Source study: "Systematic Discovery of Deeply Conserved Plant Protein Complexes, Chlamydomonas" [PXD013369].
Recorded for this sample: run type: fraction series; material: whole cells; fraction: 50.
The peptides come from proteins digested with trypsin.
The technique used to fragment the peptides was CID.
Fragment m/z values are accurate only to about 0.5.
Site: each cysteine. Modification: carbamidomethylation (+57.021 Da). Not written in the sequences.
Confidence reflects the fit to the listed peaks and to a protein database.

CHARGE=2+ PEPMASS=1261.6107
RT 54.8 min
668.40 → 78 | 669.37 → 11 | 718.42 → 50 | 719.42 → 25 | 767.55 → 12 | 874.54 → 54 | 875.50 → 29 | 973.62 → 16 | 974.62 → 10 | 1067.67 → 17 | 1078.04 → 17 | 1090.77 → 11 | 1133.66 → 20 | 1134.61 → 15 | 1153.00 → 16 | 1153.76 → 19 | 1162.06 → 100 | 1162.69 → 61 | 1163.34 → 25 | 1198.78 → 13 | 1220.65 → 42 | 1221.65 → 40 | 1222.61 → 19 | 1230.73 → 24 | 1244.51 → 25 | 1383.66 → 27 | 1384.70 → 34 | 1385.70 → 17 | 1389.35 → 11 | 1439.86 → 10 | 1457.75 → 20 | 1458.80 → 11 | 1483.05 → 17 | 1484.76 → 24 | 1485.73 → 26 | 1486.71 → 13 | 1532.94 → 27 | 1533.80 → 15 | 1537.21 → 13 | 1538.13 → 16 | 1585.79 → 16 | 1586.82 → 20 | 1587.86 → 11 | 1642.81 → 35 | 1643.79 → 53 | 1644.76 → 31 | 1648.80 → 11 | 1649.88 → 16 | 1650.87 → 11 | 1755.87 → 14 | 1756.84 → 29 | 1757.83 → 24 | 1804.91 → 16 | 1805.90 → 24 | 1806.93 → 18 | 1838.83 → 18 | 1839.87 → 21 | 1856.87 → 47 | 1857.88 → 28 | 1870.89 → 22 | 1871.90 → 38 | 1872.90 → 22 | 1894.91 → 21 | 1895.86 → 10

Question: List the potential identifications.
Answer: EAPAIGIDLGTTYSCVGVWQNDR (fairly confident)

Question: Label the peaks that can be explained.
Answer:
mz,ion
718.42,y5
719.42,y5 M+1
767.55,b8
874.54,y7
875.50,y7 M+1
973.62,y8
974.62,y8 M+1
1133.66,y9
1134.61,y9 M+1
1162.06,y21++
1220.65,y10
1383.66,y11
1484.76,y12
1485.73,y12 M+1
1585.79,y13
1642.81,y14
1648.80,b16
1755.87,y15
1804.91,b18
1870.89,y16

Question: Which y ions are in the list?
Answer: y5, y7, y8, y9, y10, y11, y12, y13, y14, y15, y16 and y21.

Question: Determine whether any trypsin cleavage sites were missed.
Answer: Missed cleavages: none.

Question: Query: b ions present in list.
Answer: b8, b16 and b18.

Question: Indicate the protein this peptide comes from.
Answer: Heat shock 70 kDa protein (HSP70, P25840), residues 4 to 26 (not unique: other genes encoding it, 1).